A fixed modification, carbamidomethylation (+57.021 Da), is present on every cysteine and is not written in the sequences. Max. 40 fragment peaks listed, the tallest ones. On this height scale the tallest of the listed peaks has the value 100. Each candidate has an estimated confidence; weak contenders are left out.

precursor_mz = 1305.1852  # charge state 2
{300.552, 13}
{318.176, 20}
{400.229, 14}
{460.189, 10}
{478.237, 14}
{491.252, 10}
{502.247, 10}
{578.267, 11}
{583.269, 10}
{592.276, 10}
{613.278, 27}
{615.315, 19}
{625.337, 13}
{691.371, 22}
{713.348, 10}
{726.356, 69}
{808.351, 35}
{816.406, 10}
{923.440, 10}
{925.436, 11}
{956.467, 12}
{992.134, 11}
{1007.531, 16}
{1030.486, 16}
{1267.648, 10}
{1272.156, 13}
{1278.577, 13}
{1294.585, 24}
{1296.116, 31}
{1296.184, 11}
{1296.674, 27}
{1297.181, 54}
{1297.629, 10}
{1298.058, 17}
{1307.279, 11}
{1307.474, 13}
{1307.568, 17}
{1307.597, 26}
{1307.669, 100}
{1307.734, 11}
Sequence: EHQFAIPAINVTSSSAINAVLEAAR
ID confidence: 0.60
Other candidates: none close
Precursor neutral mass: 2608.356 Da
Peak annotations: {"613.278": "b5", "726.356": "b6", "1007.531": "b9", "1296.184": "p-H2O^2+", "1296.674": "p-NH3^2+", "1297.181": "p-NH3^2+ isotope"}

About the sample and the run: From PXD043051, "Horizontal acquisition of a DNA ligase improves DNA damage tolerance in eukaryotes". This one is from Adineta vaga. The sample: material: whole animal soluble protein extract. Digestion: trypsin. Spectra from timsTOF Pro.